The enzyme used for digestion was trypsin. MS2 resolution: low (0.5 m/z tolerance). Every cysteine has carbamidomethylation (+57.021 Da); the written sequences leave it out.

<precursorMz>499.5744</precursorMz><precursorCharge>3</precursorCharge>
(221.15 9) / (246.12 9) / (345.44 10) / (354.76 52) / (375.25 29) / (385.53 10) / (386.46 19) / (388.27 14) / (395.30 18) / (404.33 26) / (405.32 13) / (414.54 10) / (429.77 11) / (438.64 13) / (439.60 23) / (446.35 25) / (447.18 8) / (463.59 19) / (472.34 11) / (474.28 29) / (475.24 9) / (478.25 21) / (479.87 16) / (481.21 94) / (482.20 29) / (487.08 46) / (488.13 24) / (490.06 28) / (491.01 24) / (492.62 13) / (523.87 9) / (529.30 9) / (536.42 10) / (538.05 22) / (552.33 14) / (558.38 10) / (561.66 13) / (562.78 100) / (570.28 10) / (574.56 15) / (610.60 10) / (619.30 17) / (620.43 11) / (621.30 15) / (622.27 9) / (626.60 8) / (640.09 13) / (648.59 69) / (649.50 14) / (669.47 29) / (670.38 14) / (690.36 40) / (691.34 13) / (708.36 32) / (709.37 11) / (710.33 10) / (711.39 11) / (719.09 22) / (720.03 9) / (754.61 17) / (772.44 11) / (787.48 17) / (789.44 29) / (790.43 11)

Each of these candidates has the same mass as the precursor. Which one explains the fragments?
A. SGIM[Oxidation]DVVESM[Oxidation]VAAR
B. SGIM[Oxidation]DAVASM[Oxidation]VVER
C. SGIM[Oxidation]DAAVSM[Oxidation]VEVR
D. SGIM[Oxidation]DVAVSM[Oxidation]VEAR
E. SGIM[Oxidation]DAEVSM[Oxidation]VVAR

SGIM[Oxidation]DVAVSM[Oxidation]VEAR (D).

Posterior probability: 99%
Fragment matches: 246.12 (y2); 375.25 (y3); 474.28 (y4); 621.30 (y5); 708.36 (y6); 354.76 (y6(2+)); 404.33 (y7(2+)); 619.30 (b6); 690.36 (b7); 789.44 (b8); 395.30 (b8(2+) or y7-H2O(2+)); 475.24 (y4 M+1); 709.37 (y6 M+1); 790.43 (b8 M+1)